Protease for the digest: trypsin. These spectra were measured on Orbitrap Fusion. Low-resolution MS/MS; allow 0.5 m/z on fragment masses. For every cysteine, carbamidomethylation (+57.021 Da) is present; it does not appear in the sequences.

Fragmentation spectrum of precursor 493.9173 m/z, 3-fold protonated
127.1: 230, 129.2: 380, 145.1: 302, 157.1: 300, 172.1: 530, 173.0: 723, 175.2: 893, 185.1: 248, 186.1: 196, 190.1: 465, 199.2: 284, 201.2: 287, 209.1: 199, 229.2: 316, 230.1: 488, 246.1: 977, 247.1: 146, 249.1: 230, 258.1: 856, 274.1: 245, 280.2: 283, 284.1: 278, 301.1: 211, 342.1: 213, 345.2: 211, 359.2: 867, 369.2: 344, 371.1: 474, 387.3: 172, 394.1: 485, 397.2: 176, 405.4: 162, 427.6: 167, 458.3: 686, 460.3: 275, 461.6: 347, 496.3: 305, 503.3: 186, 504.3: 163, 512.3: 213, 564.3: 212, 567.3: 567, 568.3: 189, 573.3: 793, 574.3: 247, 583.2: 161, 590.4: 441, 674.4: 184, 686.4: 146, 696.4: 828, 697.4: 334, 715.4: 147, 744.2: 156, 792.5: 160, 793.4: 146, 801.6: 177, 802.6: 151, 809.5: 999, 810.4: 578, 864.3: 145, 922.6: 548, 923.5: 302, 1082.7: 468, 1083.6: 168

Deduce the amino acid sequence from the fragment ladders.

The precursor's neutral mass is 1478.730 Da, given m/z 493.9173 and charge 3+.

Series: y; read from: C-terminus; start: water plus a proton (19.018):
y1 175.2: +156.2 = R
y2 246.1: +70.9 = A
y3 359.2: +113.1 = L/I
y4 496.3: +137.1 = H
y5 567.3: +71.0 = A
y6 696.4: +129.1 = E
y7 809.5: +113.1 = L/I
y8 922.6: +113.1 = L/I
y9 1082.7: +160.1 = C(+57.02)
From the final y ion to the whole peptide (MH+): 397.0 = a gap of unknown composition

Reading from the N-terminal end, the b series starts at a proton (1.007):
b2 173.0: +172.0 = perhaps A + T, or D + G (order unknown)
b3 301.1: +128.1 = K/Q

Between the cleavages of b 301.1 and y 1082.7, by the precursor mass: 96.9 = P

Reading, N- to C-terminus: [gap 172.0](K/Q)PCLLEAHLAR (unresolved stretches are given as masses). L is written for L/I.

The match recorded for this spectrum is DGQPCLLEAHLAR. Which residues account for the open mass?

- DG: calculated 172.048, observed 172.0
Its calculated mass is 1478.730 Da, and the precursor gives 1478.730.

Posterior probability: 0.99
Peak labels: y1 = 175.2, y2 = 246.1, y3 = 359.2, y4 = 496.3, y5 = 567.3, y6 = 696.4, y7 = 809.5, y7++ = 405.4, y8 = 922.6, y8++ = 461.6, y9 = 1082.7, y10++ = 590.4, y10+++ = 394.1, b2 = 173.0, b3 = 301.1, y1-H2O = 157.1, b3-NH3 = 284.1, a2 = 145.1, y5 iso1 = 568.3, y6 iso1 = 697.4, y7 iso1 = 810.4, y8 iso1 = 923.5, y9 iso1 = 1083.6